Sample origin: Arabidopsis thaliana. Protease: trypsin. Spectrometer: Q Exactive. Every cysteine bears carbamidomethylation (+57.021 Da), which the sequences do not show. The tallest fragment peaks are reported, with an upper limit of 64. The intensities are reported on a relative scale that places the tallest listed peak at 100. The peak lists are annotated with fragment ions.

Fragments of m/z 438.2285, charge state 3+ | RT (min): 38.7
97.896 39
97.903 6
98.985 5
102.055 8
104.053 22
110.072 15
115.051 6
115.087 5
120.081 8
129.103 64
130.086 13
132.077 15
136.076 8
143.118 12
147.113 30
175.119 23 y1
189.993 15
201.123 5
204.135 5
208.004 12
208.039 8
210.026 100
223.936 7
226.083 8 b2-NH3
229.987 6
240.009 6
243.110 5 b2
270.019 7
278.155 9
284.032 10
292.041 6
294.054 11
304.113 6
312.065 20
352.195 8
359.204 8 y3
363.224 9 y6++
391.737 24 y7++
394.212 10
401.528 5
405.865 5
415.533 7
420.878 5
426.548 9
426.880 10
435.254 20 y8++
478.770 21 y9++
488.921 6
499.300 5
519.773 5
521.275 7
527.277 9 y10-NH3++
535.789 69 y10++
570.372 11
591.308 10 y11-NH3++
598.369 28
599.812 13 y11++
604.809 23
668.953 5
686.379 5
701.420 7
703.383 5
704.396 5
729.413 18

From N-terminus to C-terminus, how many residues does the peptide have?
Its length is 12 residues.

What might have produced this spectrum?
NQNSSGPRLPSR
Match probability: 99%

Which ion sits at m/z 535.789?
That's y10++ at m/z 535.789, in other words the last 10 residues (NSSGPRLPSR), charge 2+.